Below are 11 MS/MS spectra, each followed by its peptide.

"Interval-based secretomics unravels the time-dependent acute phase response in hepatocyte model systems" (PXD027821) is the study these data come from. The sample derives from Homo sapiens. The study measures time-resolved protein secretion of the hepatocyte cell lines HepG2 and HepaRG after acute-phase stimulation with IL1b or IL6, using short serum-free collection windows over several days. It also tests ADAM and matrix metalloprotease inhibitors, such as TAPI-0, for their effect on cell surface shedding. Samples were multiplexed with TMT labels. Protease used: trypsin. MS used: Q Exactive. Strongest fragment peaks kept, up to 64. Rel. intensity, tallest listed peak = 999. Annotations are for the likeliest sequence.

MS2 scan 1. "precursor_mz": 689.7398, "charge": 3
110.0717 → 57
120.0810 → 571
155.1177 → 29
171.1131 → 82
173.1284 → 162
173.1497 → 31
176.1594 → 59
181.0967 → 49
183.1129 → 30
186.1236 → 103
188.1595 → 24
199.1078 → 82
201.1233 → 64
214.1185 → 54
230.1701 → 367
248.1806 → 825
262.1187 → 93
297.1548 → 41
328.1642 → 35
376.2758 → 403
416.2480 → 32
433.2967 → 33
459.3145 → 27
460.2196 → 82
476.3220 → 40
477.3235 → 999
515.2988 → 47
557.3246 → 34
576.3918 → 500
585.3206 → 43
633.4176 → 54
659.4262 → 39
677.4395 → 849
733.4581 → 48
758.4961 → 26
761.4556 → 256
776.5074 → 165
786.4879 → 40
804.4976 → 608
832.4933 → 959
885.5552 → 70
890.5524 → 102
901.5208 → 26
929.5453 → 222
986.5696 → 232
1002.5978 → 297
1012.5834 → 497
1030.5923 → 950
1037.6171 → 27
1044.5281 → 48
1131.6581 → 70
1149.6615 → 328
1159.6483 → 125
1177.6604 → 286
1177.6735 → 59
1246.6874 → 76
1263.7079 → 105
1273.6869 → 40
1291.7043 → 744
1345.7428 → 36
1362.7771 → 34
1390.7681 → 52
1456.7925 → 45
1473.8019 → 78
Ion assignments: y1 +K[TMT6plex] 376.2758 | y2 +T 477.3235 | y3 +V 576.3918 | y4 +T 677.4395 | y5 +V 776.5074 | y6 +N 890.5524 | y7 +F 1037.6171 | b2 +TK[TMT6plex] 459.3145 | b12 1390.7681 | y4-H2O 659.4262 | y5-H2O 758.4961 | b10-H2O 1159.6483 | b11-H2O 1273.6869 | b13-H2O 1473.8019 | internal PT-CO 171.1131 | internal VT-CO 173.1284 | internal PT-H2O 181.0967 | internal VT-H2O 183.1129 | internal NV-CO 186.1236 | internal PT 199.1078 | internal VT 201.1233 | internal NV 214.1185 | internal FN 262.1187 | internal PTFN 460.2196 | Imm-F 120.0810 | whole tag 230.1701
Proposed sequence: TK[TMT6plex]STGGAPTFNVTVTK[TMT6plex]
Match probability: 90%
Formula: C86[13C]8H157N21[15N]2O28
Neutral mass: 2066.198 Da

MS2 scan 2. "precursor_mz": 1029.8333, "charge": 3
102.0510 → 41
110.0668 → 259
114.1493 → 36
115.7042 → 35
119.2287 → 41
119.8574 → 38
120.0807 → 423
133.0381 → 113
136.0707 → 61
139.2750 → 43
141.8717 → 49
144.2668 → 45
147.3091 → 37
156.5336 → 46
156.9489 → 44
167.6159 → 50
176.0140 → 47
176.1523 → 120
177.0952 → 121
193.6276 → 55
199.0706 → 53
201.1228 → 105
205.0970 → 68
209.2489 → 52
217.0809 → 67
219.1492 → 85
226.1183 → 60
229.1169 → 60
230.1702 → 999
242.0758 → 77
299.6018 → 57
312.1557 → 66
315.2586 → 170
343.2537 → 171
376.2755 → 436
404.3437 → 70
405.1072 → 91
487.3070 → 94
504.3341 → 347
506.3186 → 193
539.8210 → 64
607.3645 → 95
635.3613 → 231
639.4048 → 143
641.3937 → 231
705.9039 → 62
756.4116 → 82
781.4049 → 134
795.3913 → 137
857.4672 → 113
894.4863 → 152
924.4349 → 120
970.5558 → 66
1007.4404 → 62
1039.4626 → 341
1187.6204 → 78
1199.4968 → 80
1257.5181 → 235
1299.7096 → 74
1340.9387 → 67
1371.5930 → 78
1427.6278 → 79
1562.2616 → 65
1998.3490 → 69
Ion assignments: y1 +K[TMT6plex] 376.2755 | y2 +Q 504.3341 | y3 +H 641.3937 | y5 +TD 857.4672 | y6 +L 970.5558 | y9 +LTD 1299.7096 | b1 +[TMT6plex]-I 343.2537 | b2 +Y 506.3186 | b3 +E 635.3613 | b4 +C[Carbamidomethyl] 795.3913 | b5 +E 924.4349 | b6 +D 1039.4626 | b7 +C[Carbamidomethyl] 1199.4968 | y2-NH3 487.3070 | a1 315.2586 | a3 607.3645 | internal TD-H2O 199.0706 | internal DL-CO 201.1228 | internal GF 205.0970 | internal TD 217.0809 | internal DL 229.1169 | internal C[Carbamidomethyl]ED 405.1072 | Imm-F 120.0807 | whole tag 230.1702
Proposed sequence: [TMT6plex]-IYEC[Carbamidomethyl]EDC[Carbamidomethyl]GLGFVDLTDLTDHQK[TMT6plex] via the M+1 peak
Match probability: 99%
Formula: C128[13C]8H210N30[15N]2O45S2
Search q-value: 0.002
Neutral mass: 3086.478 Da (M+1 peak)

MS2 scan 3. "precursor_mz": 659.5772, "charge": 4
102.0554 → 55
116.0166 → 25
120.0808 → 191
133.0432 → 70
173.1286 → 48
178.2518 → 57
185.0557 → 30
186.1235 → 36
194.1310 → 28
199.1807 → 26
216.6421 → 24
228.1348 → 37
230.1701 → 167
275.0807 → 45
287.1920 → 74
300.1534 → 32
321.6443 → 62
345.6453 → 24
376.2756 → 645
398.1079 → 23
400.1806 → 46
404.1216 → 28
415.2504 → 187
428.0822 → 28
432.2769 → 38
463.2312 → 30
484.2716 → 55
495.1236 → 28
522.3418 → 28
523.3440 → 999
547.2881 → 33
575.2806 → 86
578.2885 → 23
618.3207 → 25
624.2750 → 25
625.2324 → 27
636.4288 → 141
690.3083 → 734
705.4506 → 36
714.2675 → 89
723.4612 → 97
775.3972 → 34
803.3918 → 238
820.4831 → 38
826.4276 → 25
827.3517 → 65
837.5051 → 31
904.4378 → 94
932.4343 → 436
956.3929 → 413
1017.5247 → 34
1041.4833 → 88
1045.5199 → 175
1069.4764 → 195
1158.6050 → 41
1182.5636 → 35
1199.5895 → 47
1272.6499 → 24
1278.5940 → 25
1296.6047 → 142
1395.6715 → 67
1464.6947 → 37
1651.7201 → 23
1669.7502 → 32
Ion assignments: y1 +K[TMT6plex] 376.2756 | y2 +F 523.3440 | y3 +L 636.4288 | y4 +S 723.4612 | y5 +N 837.5051 | b1 +[TMT6plex]-G 287.1920 | b2 +Q 415.2504 | b3 +C[Carbamidomethyl] 575.2806 | b4 +D 690.3083 | b5 +L 803.3918 | b6 +E[Cation:Al] 956.3929 | b7 +L 1069.4764 | b8 +I 1182.5636 | b9 +N 1296.6047 | b10 +V 1395.6715 | b12 +C[Carbamidomethyl]N 1669.7502 | y4-H2O 705.4506 | y5-NH3 820.4831 | y11-NH3²⁺ 775.3972 | b9-H2O 1278.5940 | a3 547.2881 | a7 1041.4833 | internal IN 228.1348 | internal C[Carbamidomethyl]N 275.0807 | internal QC[Carbamidomethyl]D 404.1216 | Imm-E 102.0554 | Imm-F 120.0808 | Imm-C(cam) 133.0432 | whole tag 230.1701
Proposed sequence: [TMT6plex]-GQC[Carbamidomethyl]DLELINVC[Carbamidomethyl]NENSLFK[TMT6plex] with an aluminium ion in place of three protons (+23.958 Da) (unlocalised)
Match probability: 90%
Neutral mass: 2634.280 Da

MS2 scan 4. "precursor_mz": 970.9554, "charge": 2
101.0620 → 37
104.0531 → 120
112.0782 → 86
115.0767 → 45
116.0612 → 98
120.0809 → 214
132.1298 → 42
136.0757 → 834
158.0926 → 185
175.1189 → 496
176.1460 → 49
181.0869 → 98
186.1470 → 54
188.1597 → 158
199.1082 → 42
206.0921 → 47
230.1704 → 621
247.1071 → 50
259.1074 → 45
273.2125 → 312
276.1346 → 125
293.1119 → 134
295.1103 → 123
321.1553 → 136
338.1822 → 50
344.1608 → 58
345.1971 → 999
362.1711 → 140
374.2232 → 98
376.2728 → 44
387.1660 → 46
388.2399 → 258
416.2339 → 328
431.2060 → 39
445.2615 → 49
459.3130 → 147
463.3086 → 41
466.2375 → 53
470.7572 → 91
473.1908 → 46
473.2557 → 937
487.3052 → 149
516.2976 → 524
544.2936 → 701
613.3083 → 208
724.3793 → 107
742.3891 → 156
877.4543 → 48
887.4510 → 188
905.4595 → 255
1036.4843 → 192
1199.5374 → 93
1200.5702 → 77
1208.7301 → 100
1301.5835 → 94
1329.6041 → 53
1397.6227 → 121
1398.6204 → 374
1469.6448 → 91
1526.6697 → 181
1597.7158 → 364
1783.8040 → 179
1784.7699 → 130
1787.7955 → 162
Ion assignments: y1 +R 175.1189 | y2 +Y 338.1822 | y3 +Q 466.2375 | y4 +F 613.3083 | y10 1397.6227 | b1 +[TMT6plex]-D 345.1971 | b2 +A 416.2339 | b3 +G 473.2557 | b4 +A 544.2936 | b6 +PT 742.3891 | b7 +Y 905.4595 | b8 +M 1036.4843 | y1-NH3 158.0926 | y2-NH3 321.1553 | b6-H2O 724.3793 | b7-H2O 887.4510 | a2 388.2399 | a3 445.2615 | a4 516.2976 | internal PT 199.1082 | internal FQ 276.1346 | internal YE 293.1119 | internal YM 295.1103 | internal PTY-H2O 344.1608 | internal PTY 362.1711 | Imm-M 104.0531 | Imm-F 120.0809 | Imm-Y 136.0757 | whole tag 230.1704
Proposed sequence: [TMT6plex]-DAGAPTYMYEFQYR
Match probability: 99%
Formula: C86[13C]4H126N19[15N]O26S
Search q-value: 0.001
Neutral mass: 1939.896 Da

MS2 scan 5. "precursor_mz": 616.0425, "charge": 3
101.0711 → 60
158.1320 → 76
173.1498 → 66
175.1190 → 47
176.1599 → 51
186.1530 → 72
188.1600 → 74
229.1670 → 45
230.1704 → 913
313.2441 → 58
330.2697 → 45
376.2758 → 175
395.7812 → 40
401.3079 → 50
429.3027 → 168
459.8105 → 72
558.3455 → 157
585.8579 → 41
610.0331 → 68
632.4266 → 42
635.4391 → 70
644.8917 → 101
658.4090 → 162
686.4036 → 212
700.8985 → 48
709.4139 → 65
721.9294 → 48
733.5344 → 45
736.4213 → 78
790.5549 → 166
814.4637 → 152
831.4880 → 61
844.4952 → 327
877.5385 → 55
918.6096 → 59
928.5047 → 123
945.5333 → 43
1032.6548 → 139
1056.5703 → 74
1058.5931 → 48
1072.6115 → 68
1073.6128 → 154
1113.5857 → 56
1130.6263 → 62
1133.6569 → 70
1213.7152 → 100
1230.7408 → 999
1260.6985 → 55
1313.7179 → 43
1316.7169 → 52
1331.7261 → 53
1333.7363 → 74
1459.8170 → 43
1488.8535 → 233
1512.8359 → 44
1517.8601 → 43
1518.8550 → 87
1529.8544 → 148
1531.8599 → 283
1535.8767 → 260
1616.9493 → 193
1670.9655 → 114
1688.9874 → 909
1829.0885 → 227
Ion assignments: y1 +K[TMT6plex] 376.2758 | y2 +K[TMT6plex] 733.5344 | y3 +G 790.5549 | y3²⁺ 395.7812 | y4 +Q 918.6096 | y4²⁺ 459.8105 | y5 +N 1032.6548 | y8²⁺ +GAQ 644.8917 | y9²⁺ +E 709.4139 | y10 +A 1488.8535 | b2 +K[TMT6plex]A 429.3027 | b3 +E 558.3455 | b5 +GA 686.4036 | b6 +Q 814.4637 | b7 +N 928.5047 | b8 +Q 1056.5703 | b9 +G 1113.5857 | y9-NH3²⁺ 700.8985 | y10-NH3²⁺ 736.4213 | a1 330.2697 | a2 401.3079 | a5 658.4090 | prec-H2O³⁺ 610.0331 | Imm-Q 101.0711 | whole tag 230.1704
Proposed sequence: K[TMT6plex]AEGAQNQGK[TMT6plex]K[TMT6plex]
Match probability: 85%
Could also be: [TMT6plex]-KAEGAQNQGK[TMT6plex]K[TMT6plex] (10%)
The fragments leave the site open.
Formula: C71[13C]12H143N20[15N]3O23
Neutral mass: 1845.106 Da

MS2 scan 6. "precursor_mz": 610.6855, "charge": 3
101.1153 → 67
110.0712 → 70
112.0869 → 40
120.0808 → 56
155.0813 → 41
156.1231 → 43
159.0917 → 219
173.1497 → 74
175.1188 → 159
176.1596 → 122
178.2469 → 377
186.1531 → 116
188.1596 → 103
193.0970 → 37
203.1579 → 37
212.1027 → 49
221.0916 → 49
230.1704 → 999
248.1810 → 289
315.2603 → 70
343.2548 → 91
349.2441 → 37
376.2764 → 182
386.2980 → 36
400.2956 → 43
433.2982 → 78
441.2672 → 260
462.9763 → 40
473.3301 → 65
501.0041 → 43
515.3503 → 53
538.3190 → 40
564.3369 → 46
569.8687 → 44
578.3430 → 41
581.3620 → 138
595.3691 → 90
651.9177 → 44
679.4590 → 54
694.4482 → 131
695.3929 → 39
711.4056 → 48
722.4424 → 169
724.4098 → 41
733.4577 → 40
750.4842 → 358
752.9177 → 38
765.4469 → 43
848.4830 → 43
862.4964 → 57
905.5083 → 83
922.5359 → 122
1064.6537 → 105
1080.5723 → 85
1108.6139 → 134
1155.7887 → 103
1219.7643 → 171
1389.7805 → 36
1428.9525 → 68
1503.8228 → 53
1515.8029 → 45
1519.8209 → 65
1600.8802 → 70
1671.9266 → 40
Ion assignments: y1 +R 175.1188 | y4 +AFK[TMT6plex] 750.4842 | y6 +GD 922.5359 | y7 +W 1108.6139 | y10 +PAL 1389.7805 | y10²⁺ 695.3929 | y12 +GG 1503.8228 | b3 +[TMT6plex]-PGG 441.2672 | b4 +P 538.3190 | b6 +AL 722.4424 | b9 +WGD 1080.5723 | y2-NH3 515.3503 | y4-NH3 733.4577 | y5-NH3 848.4830 | y6-NH3 905.5083 | a6 694.4482 | internal GGP 212.1027 | Imm-R-NH3 112.0869 | Imm-F 120.0808 | Imm-W 159.0917 | whole tag 230.1704
Proposed sequence: [TMT6plex]-PGGPALWGDAFK[TMT6plex]R
Match probability: 99%
Formula: C80[13C]8H134N20[15N]2O20
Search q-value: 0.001
Neutral mass: 1829.035 Da

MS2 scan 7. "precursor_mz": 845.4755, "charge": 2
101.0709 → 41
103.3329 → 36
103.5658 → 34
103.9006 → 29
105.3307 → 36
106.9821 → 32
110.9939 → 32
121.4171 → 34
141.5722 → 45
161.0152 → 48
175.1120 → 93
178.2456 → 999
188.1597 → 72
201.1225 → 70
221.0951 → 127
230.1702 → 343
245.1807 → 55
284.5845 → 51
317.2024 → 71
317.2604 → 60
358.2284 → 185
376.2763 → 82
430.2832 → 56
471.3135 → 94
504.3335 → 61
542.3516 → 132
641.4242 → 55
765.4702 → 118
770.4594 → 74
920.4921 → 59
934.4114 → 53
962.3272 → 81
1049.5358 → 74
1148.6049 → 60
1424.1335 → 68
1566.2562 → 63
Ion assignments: y1 +K[TMT6plex] 376.2763 | y2 +Q 504.3335 | y6 920.4921 | y7 +E 1049.5358 | y8 +V 1148.6049 | b1 +[TMT6plex]-Q 358.2284 | b2 +L 471.3135 | b3 +A 542.3516 | b4 +V 641.4242 | b5 +E 770.4594 | Imm-Q 101.0709 | whole tag 230.1702
Proposed sequence: [TMT6plex]-QLAVEAESEQK[TMT6plex]
Match probability: 99%
Formula: C67[13C]8H126N16[15N]2O25
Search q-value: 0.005
Neutral mass: 1688.936 Da

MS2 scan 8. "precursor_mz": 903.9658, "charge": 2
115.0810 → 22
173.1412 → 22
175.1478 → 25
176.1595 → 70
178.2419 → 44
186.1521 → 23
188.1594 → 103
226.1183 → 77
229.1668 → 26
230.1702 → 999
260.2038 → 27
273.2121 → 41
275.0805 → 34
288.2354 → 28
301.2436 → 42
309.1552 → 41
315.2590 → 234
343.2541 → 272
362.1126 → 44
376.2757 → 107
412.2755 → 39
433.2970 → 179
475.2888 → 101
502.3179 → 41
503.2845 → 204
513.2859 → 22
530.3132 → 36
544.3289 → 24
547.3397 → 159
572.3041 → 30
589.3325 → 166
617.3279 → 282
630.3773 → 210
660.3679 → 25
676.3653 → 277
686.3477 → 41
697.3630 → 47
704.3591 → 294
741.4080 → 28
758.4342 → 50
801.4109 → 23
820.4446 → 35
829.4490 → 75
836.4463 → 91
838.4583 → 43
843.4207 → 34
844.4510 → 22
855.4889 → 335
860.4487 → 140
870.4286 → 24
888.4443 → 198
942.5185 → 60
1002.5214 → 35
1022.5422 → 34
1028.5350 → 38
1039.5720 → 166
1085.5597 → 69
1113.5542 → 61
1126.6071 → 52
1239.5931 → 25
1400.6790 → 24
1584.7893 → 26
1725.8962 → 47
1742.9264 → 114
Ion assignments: y1 +K[TMT6plex] 376.2757 | y2 +G 433.2970 | y3 +N 547.3397 | b1 +[TMT6plex]-L 343.2541 | b2 +C[Carbamidomethyl] 503.2845 | b3 +N 617.3279 | b4 +S 704.3591 | b5 +P 801.4109 | b6 +S 888.4443 | b8 +PQ 1113.5542 | y3-NH3 530.3132 | y4-CH4SO 630.3773 | y4-H2O 676.3653 | y5-CH4SO 758.4342 | y6-CH4SO 855.4889 | y7-CH4SO 942.5185 | y8-CH4SO 1039.5720 | y8-H2O 1085.5597 | y9-CH4SO 1126.6071 | y11-CH4SO 1400.6790 | b4-H2O 686.3477 | b6-H2O 870.4286 | a1 315.2590 | a2 475.2888 | a3 589.3325 | a6 860.4487 | internal C[Carbamidomethyl]NS 362.1126 | whole tag 230.1702
Proposed sequence: [TMT6plex]-LC[Carbamidomethyl]NSPSPQM[Oxidation]NGK[TMT6plex]
Match probability: 98%
Formula: C69[13C]8H129N19[15N]2O24S2
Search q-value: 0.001
Neutral mass: 1805.917 Da

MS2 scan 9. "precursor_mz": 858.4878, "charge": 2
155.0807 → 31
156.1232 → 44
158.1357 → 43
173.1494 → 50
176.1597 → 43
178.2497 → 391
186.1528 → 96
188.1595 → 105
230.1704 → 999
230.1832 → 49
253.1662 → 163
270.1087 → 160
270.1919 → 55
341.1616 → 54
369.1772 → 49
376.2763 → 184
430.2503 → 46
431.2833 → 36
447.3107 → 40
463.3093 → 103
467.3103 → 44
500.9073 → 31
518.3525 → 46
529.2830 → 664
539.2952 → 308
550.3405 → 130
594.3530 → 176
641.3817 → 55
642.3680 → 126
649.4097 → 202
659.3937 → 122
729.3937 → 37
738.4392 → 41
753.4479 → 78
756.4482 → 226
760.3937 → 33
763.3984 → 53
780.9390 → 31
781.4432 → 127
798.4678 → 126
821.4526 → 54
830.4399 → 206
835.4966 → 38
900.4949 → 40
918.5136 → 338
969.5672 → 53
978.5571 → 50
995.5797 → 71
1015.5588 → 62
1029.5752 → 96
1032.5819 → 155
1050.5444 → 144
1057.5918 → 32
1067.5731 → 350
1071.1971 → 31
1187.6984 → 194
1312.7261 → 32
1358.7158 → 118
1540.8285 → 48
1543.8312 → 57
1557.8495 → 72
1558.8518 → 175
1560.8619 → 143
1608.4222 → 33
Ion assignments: y1 +K[TMT6plex] 376.2763 | y2 +S 463.3093 | y3 +S 550.3405 | y4 +V 649.4097 | y6 +GD 821.4526 | y7 +P 918.5136 | y9 +LR 1187.6984 | y9²⁺ 594.3530 | b3 +[TMT6plex]-PSD 529.2830 | b4 +L 642.3680 | b5 +R 798.4678 | b8 +PGD 1067.5731 | y7-H2O 900.4949 | y8-NH3 1057.5918 | b5-NH3 781.4432 | b8-NH3 1050.5444 | internal PGD 270.1087 | internal PGDV 369.1772 | whole tag 230.1704
Proposed sequence: [TMT6plex]-PSDLRPGDVSSK[TMT6plex]
Match probability: 99%
Formula: C68[13C]8H128N18[15N]2O24
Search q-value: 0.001
Neutral mass: 1714.961 Da

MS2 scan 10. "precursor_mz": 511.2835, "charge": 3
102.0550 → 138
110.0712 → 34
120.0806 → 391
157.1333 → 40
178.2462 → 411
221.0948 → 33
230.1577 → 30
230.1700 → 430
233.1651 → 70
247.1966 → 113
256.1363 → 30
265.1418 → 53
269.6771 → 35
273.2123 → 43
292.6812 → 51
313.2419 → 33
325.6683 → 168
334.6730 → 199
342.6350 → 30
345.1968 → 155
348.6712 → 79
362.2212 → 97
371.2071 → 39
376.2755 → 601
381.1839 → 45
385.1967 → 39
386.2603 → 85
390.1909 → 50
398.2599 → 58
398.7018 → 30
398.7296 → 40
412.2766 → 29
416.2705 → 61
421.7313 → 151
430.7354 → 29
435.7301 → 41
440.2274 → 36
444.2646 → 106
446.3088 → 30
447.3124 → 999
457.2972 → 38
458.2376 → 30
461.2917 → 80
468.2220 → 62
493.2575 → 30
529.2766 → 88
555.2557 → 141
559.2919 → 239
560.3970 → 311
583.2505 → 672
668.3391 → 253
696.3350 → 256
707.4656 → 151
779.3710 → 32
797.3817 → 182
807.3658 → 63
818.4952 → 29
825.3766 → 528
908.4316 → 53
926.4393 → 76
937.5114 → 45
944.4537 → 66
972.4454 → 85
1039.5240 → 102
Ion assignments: y1 +K[TMT6plex] 376.2755 | y2 +A 447.3124 | y3 +L 560.3970 | y4 +F 707.4656 | b1 +[TMT6plex]-D 345.1968 | b2 +V 444.2646 | b3 +D[Cation:Al] 583.2505 | b4 +L 696.3350 | b5 +E 825.3766 | b6 +F 972.4454 | y5-H2O 818.4952 | b5-H2O 807.3658 | a2 416.2705 | a3 555.2557 | a4 668.3391 | a5 797.3817 | a6 944.4537 | Imm-E 102.0550 | Imm-F 120.0806 | whole tag 230.1700
Proposed sequence: [TMT6plex]-DVDLEFLAK[TMT6plex], carrying an aluminium ion in place of three protons (+23.958 Da) at an undetermined site
Match probability: 90%
Neutral mass: 1530.829 Da

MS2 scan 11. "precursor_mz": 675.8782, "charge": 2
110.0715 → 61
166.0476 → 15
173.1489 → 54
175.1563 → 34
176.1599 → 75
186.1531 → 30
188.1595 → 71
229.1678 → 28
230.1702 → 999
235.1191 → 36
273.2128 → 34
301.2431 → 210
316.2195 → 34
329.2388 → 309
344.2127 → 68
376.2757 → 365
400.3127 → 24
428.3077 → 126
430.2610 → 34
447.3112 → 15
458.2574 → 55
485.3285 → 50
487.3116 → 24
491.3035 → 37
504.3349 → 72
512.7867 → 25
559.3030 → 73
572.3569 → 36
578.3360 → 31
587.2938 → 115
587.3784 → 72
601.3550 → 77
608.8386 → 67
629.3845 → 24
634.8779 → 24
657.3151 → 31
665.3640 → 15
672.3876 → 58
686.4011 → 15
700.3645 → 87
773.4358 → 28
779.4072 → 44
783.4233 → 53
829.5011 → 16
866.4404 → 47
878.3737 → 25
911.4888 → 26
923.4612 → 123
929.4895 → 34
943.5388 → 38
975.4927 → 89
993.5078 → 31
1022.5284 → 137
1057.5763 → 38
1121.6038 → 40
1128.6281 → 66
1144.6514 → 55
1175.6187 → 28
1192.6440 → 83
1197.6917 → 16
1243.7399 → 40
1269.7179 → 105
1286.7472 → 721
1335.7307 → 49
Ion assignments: y1 +K[TMT6plex] 376.2757 | y2 +D 491.3035 | y3 +S 578.3360 | y4 +S 665.3640 | y6 +GG 779.4072 | y7 +S 866.4404 | y8 +G 923.4612 | y9 +V 1022.5284 | b1 +[TMT6plex]-V 329.2388 | b2 +V 428.3077 | b3 +G 485.3285 | b4 +S 572.3569 | b5 +G 629.3845 | b6 +G 686.4011 | b7 +S 773.4358 | b9 +SD 975.4927 | a1 301.2431 | a2 400.3127 | whole tag 230.1702
Proposed sequence: [TMT6plex]-VVGSGGSSDK[TMT6plex]
Match probability: 90%
Formula: C51[13C]8H101N13[15N]2O20
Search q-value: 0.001
Neutral mass: 1349.742 Da